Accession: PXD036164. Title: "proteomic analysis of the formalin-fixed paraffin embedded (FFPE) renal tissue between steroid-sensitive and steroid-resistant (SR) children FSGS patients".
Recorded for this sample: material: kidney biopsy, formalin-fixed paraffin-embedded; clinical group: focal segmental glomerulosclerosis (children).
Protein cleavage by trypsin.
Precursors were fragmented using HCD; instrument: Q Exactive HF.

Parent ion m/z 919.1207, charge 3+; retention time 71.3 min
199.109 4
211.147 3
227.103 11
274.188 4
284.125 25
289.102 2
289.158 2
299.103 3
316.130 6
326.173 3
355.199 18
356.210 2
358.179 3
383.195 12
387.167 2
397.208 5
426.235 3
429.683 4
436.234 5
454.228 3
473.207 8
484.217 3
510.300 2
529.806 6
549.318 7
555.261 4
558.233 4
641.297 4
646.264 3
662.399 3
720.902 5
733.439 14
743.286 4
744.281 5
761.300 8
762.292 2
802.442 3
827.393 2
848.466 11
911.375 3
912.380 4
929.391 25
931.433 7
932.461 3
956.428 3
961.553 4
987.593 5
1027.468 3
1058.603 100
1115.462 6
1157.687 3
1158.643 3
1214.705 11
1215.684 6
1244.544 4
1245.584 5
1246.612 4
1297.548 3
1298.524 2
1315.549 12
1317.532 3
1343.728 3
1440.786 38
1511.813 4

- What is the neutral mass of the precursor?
  2754.340 Da, which is the difference m/z − 1.00728 multiplied by 3.

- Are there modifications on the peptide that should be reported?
  Yes. Modification list: carbamidomethylation on C2 and oxidation on M5.

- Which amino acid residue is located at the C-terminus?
  Arginine, symbol R.

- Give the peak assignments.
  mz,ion
1058.60,y10
1440.79,y14
929.39,b8
284.13,int DPA
733.44,y7
1315.55,b11
383.20,int PEGV
848.47,y8
1214.71,y12
227.10,int PE
473.21,int PIM[Oxidation]D
761.30,b6
549.32,y5
1115.46,b9
529.81,y10++
316.13,int WE
436.23,y4
397.21,int PIDA
720.90,y14++
744.28,b6-NH3
641.30,int PIM[Oxidation]DPA
199.11,int PE-CO
743.29,b6-H2O
555.26,int PAWEA
1511.81,y15
961.55,y9
646.26,b5
326.17,int PID
1157.69,y11
911.38,b8-H2O
662.40,y6
1343.73,y13
1297.55,b11-H2O
211.15,int PI
358.18,int PIM[Oxidation]
387.17,int AWE
289.16,y3
1298.52,b11-NH3

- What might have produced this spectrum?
  QC[Carbamidomethyl]PIM[Oxidation]DPAWEAPEGVPIDAIIFGGR (confident)

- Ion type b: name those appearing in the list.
  b5, b6, b8, b9 and b11.

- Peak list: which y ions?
  y3, y4, y5, y6, y7, y8, y9, y10, y11, y12, y13, y14 and y15.

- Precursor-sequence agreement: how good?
  m/z calculated: 919.1121. Resulting error: +9.3 ppm.

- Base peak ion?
  m/z: 1058.603 | Ion: y10 | Description: the last 10 residues (PIDAIIFGGR), charge 1+